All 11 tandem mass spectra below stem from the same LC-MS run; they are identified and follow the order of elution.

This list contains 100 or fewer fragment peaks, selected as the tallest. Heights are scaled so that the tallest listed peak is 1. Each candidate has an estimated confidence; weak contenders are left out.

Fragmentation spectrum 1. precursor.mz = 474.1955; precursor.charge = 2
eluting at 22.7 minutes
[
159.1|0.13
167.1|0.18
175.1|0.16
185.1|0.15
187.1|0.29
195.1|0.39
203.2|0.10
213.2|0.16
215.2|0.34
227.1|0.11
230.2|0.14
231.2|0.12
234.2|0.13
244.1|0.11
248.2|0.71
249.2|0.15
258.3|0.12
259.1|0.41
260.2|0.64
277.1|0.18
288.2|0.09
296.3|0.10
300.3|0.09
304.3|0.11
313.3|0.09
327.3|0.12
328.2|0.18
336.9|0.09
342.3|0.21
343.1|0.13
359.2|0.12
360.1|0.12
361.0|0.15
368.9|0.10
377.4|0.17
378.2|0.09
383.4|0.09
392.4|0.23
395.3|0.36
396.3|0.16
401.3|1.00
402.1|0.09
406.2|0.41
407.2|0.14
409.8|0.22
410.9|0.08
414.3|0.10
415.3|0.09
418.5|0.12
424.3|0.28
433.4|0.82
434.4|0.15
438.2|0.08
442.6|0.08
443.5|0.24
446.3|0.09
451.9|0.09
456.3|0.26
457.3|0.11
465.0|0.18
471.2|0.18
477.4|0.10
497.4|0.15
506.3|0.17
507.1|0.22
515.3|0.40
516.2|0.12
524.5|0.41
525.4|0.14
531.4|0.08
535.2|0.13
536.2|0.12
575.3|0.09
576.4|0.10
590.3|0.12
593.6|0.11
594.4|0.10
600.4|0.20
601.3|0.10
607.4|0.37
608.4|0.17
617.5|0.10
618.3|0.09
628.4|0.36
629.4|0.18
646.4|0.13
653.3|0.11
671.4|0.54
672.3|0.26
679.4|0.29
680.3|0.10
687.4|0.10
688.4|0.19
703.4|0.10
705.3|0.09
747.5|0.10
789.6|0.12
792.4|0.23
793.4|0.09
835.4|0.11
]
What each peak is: 248.2 -> y2, 395.3 -> y3, 524.5 -> y4, 671.4 -> y5, 277.1 -> b2, 230.2 -> y2-H2O, 259.1 -> b2-H2O, 406.2 -> b3-H2O, 407.2 -> b3-H2O M+1, 525.4 -> y4 M+1, 672.3 -> y5 M+1
Match: EM(ox)M(ox)EFTK
Certainty: 0.99
PTMs: oxidation on M2 and oxidation on M3 | Calculated mass: 946.3776 Da | Share of listed intensity explained: 19%

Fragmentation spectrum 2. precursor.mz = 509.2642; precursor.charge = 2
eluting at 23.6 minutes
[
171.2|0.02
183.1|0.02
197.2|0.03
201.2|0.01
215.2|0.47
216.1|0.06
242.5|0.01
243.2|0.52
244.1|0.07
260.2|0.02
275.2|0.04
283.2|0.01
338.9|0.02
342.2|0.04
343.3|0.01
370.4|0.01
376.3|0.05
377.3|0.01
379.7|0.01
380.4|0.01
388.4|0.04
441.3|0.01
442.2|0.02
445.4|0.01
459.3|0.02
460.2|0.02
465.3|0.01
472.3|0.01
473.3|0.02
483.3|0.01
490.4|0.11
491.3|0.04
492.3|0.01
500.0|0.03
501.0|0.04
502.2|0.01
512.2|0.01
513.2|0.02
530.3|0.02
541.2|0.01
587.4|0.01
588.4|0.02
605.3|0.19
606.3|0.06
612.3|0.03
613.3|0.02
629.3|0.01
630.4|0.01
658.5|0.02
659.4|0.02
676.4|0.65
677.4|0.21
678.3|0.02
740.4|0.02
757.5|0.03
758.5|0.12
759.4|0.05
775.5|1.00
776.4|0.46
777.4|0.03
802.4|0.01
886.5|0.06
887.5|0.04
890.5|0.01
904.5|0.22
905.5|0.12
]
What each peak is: 275.2 -> y3, 376.3 -> y4, 490.4 -> y5, 605.3 -> y6, 676.4 -> y7, 775.5 -> y8, 388.4 -> y8²⁺, 904.5 -> y9, 243.2 -> b2, 342.2 -> b3, 659.4 -> y7-NH3, 757.5 -> y8-H2O, 758.5 -> y8-NH3, 886.5 -> y9-H2O, 215.2 -> a2, 377.3 -> y4 M+1, 491.3 -> y5 M+1, 606.3 -> y6 M+1, 677.4 -> y7 M+1, 759.4 -> y8-NH3 M+1, 776.4 -> y8 M+1, 905.5 -> y9 M+1
Match: LEVADNTGAK
Certainty: 0.99
PTMs: none | Calculated mass: 1016.5138 Da | Share of listed intensity explained: 84%

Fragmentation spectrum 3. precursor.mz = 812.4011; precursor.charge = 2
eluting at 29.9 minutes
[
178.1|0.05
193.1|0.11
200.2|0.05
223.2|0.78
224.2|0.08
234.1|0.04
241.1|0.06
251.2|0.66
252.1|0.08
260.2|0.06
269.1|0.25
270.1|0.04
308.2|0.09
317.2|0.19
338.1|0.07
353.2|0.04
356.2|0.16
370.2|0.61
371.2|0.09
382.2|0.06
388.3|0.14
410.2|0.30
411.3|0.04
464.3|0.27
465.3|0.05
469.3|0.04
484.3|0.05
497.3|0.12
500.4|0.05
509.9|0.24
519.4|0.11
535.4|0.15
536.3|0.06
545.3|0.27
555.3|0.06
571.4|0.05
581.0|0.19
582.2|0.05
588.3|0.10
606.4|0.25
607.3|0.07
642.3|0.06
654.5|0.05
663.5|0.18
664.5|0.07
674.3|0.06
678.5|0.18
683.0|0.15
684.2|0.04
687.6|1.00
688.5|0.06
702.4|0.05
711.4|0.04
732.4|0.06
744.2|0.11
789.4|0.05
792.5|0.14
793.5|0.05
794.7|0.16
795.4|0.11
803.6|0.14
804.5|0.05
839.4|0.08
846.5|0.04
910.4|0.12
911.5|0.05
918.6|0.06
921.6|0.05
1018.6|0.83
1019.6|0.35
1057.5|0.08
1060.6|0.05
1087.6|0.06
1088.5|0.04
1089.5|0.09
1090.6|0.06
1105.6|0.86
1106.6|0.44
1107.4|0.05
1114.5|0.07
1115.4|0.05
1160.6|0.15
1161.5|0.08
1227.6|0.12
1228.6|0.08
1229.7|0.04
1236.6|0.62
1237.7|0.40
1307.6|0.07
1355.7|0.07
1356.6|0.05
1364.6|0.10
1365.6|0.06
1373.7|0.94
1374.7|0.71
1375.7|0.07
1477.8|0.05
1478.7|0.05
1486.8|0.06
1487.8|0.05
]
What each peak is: 260.2 -> y2, 317.2 -> y3, 464.3 -> y4, 535.4 -> y5, 663.5 -> y7, 792.5 -> y8, 921.6 -> y9, 1018.6 -> y10, 1105.6 -> y11, 1236.6 -> y12, 1373.7 -> y13, 687.6 -> y13²⁺, 1486.8 -> y14, 744.2 -> y14²⁺, 251.2 -> b2, 388.3 -> b3, 519.4 -> b4, 1089.5 -> b10, 545.3 -> b10²⁺, 1160.6 -> b11, 581.0 -> b11²⁺, 1307.6 -> b12, 1364.6 -> b13, 683.0 -> b13²⁺, 1477.8 -> b14, 1087.6 -> y11-H2O, 1355.7 -> y13-H2O, 678.5 -> y13-H2O²⁺, 370.2 -> b3-H2O, 588.3 -> b5-H2O, 223.2 -> a2, 509.9 -> y10²⁺ or b9²⁺, 606.4 -> b5 or y6, 803.6 -> parent-H2O²⁺, 371.2 -> b3-H2O M+1, 465.3 -> y4 M+1, 536.3 -> y5 M+1, 664.5 -> y7 M+1, 793.5 -> y8 M+1, 1019.6 -> y10 M+1, 1090.6 -> b10 M+1, 1106.6 -> y11 M+1, 1161.5 -> b11 M+1, 1237.7 -> y12 M+1, 1365.6 -> b13 M+1, 1374.7 -> y13 M+1, 1478.7 -> b14 M+1, 1487.8 -> y14 M+1
Match: HIHMSPEEGAAFGLK
Certainty: 0.99
PTMs: none | Calculated mass: 1622.7875 Da | Share of listed intensity explained: 76%

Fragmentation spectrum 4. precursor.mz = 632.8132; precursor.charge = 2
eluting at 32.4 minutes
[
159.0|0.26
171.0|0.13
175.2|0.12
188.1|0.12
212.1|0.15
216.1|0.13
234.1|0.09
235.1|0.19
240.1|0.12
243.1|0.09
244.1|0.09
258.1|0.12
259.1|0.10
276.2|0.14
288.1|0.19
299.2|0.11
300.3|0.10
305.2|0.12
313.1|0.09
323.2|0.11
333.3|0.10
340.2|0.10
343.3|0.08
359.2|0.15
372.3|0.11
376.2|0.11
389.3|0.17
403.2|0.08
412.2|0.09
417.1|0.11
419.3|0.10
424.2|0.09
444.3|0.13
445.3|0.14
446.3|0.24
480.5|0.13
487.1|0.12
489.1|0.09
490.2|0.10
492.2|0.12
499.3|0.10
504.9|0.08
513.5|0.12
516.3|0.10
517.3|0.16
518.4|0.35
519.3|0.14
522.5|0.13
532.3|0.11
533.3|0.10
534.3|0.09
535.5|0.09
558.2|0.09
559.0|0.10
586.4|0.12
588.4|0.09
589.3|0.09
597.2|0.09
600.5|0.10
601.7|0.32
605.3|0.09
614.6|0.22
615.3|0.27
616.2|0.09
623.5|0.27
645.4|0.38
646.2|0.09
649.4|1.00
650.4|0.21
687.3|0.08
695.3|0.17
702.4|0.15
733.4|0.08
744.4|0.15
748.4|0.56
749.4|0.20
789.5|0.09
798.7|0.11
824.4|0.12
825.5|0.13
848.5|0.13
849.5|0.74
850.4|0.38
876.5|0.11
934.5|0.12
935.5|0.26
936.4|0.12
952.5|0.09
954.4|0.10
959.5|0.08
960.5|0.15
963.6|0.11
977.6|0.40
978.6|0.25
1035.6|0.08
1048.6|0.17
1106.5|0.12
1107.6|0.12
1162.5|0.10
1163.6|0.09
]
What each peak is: 175.2 -> y1, 276.2 -> y2, 389.3 -> y3, 518.4 -> y4, 649.4 -> y5, 748.4 -> y6, 849.5 -> y7, 977.6 -> y8, 1106.5 -> y9, 288.1 -> b3, 517.3 -> b5, 876.5 -> b8, 372.3 -> y3-NH3, 960.5 -> y8-NH3, 499.3 -> b5-H2O, 519.3 -> y4 M+1, 650.4 -> y5 M+1, 749.4 -> y6 M+1, 850.4 -> y7 M+1, 978.6 -> y8 M+1
Match: SAEQTVMELTR
Certainty: 0.99
PTMs: none | Calculated mass: 1263.6129 Da | Share of listed intensity explained: 36%

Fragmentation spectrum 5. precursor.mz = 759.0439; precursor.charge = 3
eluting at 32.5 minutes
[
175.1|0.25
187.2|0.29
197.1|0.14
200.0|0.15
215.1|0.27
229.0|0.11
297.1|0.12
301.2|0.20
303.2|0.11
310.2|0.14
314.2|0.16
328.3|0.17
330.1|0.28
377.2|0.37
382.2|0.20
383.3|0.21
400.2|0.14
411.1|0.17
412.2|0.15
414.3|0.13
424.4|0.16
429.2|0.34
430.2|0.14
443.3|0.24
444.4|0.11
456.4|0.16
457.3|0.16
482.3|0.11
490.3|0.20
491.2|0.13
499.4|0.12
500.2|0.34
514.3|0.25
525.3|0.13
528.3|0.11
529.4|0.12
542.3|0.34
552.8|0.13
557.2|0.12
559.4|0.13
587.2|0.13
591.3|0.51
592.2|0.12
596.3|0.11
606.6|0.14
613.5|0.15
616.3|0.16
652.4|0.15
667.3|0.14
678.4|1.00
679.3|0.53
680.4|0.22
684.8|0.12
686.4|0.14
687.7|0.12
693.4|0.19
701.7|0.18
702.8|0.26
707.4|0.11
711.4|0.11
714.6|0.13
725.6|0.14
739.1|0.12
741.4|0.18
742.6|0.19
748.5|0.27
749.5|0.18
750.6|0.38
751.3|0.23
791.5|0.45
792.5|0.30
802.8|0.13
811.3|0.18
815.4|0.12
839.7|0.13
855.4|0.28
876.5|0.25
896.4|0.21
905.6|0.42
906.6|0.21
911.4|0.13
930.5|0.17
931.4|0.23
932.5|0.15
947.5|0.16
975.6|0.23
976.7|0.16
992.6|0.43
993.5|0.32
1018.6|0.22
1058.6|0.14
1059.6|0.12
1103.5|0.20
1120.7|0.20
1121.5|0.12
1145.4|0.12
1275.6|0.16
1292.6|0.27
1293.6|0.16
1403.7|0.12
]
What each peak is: 175.1 -> y1, 377.2 -> y3, 490.3 -> y4, 591.3 -> y5, 678.4 -> y6, 791.5 -> y7, 905.6 -> y8, 992.6 -> y9, 1292.6 -> y12, 215.1 -> b2, 328.3 -> b3, 443.3 -> b4, 542.3 -> b5, 855.4 -> b8, 197.1 -> b2-H2O, 310.2 -> b3-H2O, 187.2 -> a2, 514.3 -> a5, 592.2 -> y5 M+1, 679.3 -> y6 M+1, 792.5 -> y7 M+1, 906.6 -> y8 M+1, 1293.6 -> y12 M+1
Match: ITLDVQNAQGDQSNLSTISDR
Certainty: 0.99
PTMs: none | Calculated mass: 2274.1088 Da | Share of listed intensity explained: 36%

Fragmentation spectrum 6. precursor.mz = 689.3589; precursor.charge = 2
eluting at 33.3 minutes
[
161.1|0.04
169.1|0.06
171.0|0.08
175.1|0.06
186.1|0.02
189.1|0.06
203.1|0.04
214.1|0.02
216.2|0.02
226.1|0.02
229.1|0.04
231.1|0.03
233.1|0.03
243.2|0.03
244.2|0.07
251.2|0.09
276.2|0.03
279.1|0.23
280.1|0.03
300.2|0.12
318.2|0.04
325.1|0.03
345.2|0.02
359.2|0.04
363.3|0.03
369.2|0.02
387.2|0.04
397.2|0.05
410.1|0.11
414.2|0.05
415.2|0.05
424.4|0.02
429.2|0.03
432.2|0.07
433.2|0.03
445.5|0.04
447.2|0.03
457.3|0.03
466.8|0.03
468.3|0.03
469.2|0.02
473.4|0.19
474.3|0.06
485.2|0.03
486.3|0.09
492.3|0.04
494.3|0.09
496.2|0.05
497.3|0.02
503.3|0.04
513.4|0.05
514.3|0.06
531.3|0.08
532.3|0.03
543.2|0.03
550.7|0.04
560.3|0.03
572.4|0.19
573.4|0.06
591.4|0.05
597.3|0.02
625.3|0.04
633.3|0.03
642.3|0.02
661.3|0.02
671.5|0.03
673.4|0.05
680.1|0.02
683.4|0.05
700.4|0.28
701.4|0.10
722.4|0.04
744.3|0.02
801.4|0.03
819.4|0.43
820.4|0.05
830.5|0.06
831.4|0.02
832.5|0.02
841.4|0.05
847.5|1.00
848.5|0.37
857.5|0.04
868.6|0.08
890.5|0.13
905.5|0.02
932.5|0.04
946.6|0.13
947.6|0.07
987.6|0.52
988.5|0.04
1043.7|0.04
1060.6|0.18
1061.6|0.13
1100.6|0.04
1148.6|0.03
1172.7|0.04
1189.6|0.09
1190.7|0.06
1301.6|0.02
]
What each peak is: 175.1 -> y1, 359.2 -> y3, 473.4 -> y4, 572.4 -> y5, 700.4 -> y6, 847.5 -> y7, 946.6 -> y8, 1060.6 -> y9, 1189.6 -> y10, 189.1 -> b2, 318.2 -> b3, 432.2 -> b4, 531.3 -> b5, 905.5 -> b8, 683.4 -> y6-NH3, 830.5 -> y7-NH3, 1043.7 -> y9-NH3, 171.0 -> b2-H2O, 300.2 -> b3-H2O, 414.2 -> b4-H2O, 513.4 -> b5-H2O, 514.3 -> b5-NH3, 661.3 -> b6-NH3, 161.1 -> a2, 503.3 -> a5, 474.3 -> y4 M+1, 532.3 -> b5 M+1, 573.4 -> y5 M+1, 701.4 -> y6 M+1, 831.4 -> y7-NH3 M+1, 848.5 -> y7 M+1, 947.6 -> y8 M+1, 1061.6 -> y9 M+1, 1190.7 -> y10 M+1
Match: STENVFQVNAIR
Certainty: 0.99
PTMs: none | Calculated mass: 1376.7048 Da | Share of listed intensity explained: 52%

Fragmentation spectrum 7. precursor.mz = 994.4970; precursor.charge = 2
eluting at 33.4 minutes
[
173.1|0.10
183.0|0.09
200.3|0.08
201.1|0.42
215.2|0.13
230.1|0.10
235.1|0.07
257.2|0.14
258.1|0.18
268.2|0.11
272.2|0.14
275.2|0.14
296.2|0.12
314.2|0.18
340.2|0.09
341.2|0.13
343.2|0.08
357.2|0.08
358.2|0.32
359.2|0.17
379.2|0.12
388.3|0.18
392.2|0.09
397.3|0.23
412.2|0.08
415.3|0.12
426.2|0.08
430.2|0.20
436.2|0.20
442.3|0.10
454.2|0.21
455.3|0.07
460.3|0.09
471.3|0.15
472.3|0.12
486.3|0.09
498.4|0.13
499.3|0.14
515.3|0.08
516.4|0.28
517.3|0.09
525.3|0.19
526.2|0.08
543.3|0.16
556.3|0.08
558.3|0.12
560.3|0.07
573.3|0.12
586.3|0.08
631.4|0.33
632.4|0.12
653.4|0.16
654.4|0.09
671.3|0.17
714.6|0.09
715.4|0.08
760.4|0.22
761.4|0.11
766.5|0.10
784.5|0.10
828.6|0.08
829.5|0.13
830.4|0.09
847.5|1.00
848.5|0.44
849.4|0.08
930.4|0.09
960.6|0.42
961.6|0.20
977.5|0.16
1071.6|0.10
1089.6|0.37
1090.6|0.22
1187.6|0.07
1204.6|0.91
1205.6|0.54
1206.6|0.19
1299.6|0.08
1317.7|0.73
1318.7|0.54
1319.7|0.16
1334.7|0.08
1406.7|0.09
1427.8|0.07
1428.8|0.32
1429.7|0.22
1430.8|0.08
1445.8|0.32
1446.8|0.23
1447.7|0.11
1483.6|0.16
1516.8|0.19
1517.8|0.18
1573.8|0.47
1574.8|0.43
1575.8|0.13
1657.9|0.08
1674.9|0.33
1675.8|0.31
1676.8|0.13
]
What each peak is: 275.2 -> y2, 388.3 -> y3, 516.4 -> y4, 631.4 -> y5, 760.4 -> y6, 847.5 -> y7, 960.6 -> y8, 1089.6 -> y9, 1204.6 -> y10, 1317.7 -> y11, 1445.8 -> y12, 1516.8 -> y13, 1573.8 -> y14, 1674.9 -> y15, 201.1 -> b2, 314.2 -> b3, 415.3 -> b4, 472.3 -> b5, 543.3 -> b6, 671.3 -> b7, 784.5 -> b8, 257.2 -> y2-H2O, 498.4 -> y4-H2O, 499.3 -> y4-NH3, 829.5 -> y7-H2O, 1071.6 -> y9-H2O, 1187.6 -> y10-NH3, 1299.6 -> y11-H2O, 1427.8 -> y12-H2O, 1428.8 -> y12-NH3, 1657.9 -> y15-NH3, 183.0 -> b2-H2O, 296.2 -> b3-H2O, 397.3 -> b4-H2O, 454.2 -> b5-H2O, 525.3 -> b6-H2O, 653.4 -> b7-H2O, 766.5 -> b8-H2O, 173.1 -> a2, 515.3 -> a6, 517.3 -> y4 M+1, 526.2 -> b6-H2O M+1, 632.4 -> y5 M+1, 761.4 -> y6 M+1, 848.5 -> y7 M+1, 961.6 -> y8 M+1, 1090.6 -> y9 M+1, 1205.6 -> y10 M+1, 1318.7 -> y11 M+1, 1429.7 -> y12-NH3 M+1, 1446.8 -> y12 M+1, 1517.8 -> y13 M+1, 1574.8 -> y14 M+1, 1675.8 -> y15 M+1
Match: EAITGAQLDEISEDQLQK
Certainty: 0.99
PTMs: none | Calculated mass: 1986.9746 Da | Share of listed intensity explained: 72%

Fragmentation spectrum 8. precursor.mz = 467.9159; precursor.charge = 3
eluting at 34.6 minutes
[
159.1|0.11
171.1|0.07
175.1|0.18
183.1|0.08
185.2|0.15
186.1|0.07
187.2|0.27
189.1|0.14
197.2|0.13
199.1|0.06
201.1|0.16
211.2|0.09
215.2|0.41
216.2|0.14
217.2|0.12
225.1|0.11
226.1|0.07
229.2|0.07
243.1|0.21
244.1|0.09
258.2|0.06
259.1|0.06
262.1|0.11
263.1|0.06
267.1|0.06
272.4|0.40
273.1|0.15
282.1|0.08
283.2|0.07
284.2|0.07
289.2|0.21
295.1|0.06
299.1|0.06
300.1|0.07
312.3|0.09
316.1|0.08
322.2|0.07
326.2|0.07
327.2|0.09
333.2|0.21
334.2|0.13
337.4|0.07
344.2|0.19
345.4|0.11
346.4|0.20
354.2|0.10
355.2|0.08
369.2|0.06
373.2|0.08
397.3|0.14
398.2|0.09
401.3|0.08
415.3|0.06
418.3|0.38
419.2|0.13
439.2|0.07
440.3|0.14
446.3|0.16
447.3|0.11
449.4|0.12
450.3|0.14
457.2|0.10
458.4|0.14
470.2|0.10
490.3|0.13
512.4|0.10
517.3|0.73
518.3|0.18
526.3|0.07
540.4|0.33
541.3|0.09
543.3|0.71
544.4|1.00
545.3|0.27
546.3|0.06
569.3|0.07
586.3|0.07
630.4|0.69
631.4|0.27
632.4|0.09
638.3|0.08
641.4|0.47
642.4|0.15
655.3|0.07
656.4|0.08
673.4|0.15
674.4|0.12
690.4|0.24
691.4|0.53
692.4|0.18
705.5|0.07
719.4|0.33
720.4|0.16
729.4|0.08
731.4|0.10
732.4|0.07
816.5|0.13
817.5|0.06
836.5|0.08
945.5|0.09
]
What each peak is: 175.1 -> y1, 289.2 -> y2, 418.3 -> y3, 517.3 -> y4, 630.4 -> y5, 729.4 -> y6, 816.5 -> y7, 945.5 -> y8, 159.1 -> b2, 273.1 -> b3, 344.2 -> b4, 457.2 -> b5, 586.3 -> b6, 673.4 -> b7, 326.2 -> b4-H2O, 439.2 -> b5-H2O, 569.3 -> b6-NH3, 655.3 -> b7-H2O, 419.2 -> y3 M+1, 518.3 -> y4 M+1, 631.4 -> y5 M+1, 817.5 -> y7 M+1
Match: SANAIESVLVENR
Certainty: 0.99
PTMs: none | Calculated mass: 1400.7260 Da | Share of listed intensity explained: 26%

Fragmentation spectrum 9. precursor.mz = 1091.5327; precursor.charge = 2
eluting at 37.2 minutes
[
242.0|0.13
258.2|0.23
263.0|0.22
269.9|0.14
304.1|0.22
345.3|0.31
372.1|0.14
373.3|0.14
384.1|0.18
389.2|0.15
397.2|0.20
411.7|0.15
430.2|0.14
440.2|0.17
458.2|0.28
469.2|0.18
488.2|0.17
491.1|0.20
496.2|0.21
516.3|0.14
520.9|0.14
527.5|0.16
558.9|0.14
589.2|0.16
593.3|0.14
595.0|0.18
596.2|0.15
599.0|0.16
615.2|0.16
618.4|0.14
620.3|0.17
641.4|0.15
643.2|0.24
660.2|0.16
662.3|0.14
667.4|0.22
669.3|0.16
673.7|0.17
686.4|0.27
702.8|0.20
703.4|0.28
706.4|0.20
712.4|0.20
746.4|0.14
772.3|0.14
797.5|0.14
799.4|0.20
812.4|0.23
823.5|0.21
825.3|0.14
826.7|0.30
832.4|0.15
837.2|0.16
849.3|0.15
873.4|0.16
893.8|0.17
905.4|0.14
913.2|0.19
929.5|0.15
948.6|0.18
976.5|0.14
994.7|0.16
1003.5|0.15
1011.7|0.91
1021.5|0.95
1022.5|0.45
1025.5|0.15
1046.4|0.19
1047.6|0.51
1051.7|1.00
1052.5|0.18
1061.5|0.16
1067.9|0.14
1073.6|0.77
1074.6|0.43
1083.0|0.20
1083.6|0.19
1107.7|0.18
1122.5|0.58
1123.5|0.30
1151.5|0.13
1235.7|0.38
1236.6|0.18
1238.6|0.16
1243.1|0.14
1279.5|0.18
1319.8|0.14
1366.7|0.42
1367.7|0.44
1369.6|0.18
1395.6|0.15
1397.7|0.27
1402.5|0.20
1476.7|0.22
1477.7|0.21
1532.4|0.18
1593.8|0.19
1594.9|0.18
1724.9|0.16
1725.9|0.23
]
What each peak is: 706.4 -> y6, 1021.5 -> y9, 1122.5 -> y10, 1235.7 -> y11, 618.4 -> y11²⁺, 1366.7 -> y12, 1593.8 -> y14, 797.5 -> y14²⁺, 1724.9 -> y15, 345.3 -> b4, 458.2 -> b5, 589.2 -> b6, 703.4 -> b7, 1476.7 -> b14, 258.2 -> y2-NH3, 1003.5 -> y9-H2O, 440.2 -> b5-H2O, 686.4 -> b7-NH3, 799.4 -> b8-NH3, 929.5 -> b9-H2O, 430.2 -> a5, 1022.5 -> y9 M+1, 1123.5 -> y10 M+1, 1236.6 -> y11 M+1, 1367.7 -> y12 M+1, 1477.7 -> b14 M+1, 1594.9 -> y14 M+1
Match: SEAGLMNLMLTPSMNTSEKK
Certainty: 0.99
PTMs: none | Calculated mass: 2181.0480 Da | Share of listed intensity explained: 33%

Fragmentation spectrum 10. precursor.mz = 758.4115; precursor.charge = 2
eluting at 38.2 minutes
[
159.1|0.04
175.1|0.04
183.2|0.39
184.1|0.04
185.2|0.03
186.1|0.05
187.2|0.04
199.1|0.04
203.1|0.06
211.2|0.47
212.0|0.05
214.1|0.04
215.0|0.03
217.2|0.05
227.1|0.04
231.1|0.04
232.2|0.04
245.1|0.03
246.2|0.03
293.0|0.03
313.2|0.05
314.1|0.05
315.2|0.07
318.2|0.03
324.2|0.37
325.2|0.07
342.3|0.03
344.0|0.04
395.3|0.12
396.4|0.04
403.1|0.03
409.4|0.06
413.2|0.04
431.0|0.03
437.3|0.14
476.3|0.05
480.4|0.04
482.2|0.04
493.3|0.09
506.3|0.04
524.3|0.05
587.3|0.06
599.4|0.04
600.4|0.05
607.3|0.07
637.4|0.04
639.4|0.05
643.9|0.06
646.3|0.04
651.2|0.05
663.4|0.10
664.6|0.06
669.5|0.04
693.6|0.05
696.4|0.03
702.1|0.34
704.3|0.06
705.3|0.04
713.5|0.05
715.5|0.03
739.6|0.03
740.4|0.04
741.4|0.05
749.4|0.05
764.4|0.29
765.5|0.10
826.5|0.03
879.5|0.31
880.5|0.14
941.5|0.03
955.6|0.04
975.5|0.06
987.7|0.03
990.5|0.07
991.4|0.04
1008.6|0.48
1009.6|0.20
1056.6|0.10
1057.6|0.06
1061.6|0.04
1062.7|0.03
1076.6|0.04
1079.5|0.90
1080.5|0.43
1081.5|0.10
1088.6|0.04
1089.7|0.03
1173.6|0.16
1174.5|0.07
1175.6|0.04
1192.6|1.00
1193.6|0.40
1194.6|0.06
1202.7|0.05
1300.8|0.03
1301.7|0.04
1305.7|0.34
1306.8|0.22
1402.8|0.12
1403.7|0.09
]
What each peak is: 175.1 -> y1, 232.2 -> y2, 493.3 -> y4, 663.4 -> y6, 764.4 -> y7, 879.5 -> y8, 1008.6 -> y9, 1079.5 -> y10, 1192.6 -> y11, 1305.7 -> y12, 1402.8 -> y13, 702.1 -> y13²⁺, 211.2 -> b2, 324.2 -> b3, 437.3 -> b4, 637.4 -> b6, 214.1 -> y2-H2O, 476.3 -> y4-NH3, 990.5 -> y9-H2O, 183.2 -> a2, 409.4 -> a4, 480.4 -> a5, 765.5 -> y7 M+1, 880.5 -> y8 M+1, 991.4 -> y9-H2O M+1, 1009.6 -> y9 M+1, 1080.5 -> y10 M+1, 1193.6 -> y11 M+1, 1306.8 -> y12 M+1, 1403.7 -> y13 M+1
Match: IPILAEDTGLNFGR
Certainty: 0.99
PTMs: none | Calculated mass: 1514.8093 Da | Share of listed intensity explained: 68%

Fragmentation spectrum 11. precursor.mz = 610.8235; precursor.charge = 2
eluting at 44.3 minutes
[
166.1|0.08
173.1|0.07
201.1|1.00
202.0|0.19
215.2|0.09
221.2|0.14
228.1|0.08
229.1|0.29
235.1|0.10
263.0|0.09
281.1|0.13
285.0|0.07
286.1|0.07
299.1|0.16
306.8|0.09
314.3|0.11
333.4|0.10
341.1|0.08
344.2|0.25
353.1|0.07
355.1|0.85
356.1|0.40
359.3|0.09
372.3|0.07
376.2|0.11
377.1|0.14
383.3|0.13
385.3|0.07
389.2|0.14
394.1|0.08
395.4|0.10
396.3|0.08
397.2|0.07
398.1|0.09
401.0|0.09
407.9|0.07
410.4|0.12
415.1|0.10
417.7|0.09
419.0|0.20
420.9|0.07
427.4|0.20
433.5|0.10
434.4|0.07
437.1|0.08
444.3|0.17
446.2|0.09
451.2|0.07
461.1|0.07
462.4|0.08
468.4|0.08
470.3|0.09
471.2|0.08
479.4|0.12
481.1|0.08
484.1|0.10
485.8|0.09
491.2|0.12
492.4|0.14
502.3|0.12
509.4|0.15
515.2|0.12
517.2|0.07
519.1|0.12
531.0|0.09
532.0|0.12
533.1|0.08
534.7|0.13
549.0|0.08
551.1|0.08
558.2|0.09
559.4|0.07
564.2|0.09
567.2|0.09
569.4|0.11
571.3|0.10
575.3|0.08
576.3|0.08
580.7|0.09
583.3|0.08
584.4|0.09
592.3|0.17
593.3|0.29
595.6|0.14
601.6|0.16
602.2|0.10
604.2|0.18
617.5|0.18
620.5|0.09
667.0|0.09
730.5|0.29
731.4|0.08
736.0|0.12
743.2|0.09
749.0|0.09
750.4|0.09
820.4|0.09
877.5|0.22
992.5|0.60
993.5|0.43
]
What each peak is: 389.2 -> y3, 502.3 -> y4, 617.5 -> y5, 730.5 -> y6, 877.5 -> y7, 992.5 -> y8, 229.1 -> b2, 344.2 -> b3, 491.2 -> b4, 372.3 -> y3-NH3, 201.1 -> a2, 731.4 -> y6 M+1, 993.5 -> y8 M+1
Match: DIDFLDLIEK
Certainty: 0.99
PTMs: none | Calculated mass: 1219.6336 Da | Share of listed intensity explained: 27%

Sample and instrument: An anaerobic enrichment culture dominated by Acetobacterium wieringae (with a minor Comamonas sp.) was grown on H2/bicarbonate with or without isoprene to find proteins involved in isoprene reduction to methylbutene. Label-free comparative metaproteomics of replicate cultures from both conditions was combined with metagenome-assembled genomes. Conditions of this sample: organism: enrichment culture (Acetobacterium wieringae and Comamonas sp.); material: cells; medium: H2/bicarbonate minimal medium; treatment: no isoprene; time: 10 days. Cleaved with trypsin. Instrument = Orbitrap Fusion Lumos; fragmentation = HCD. Fragment tolerance: 0.5 m/z.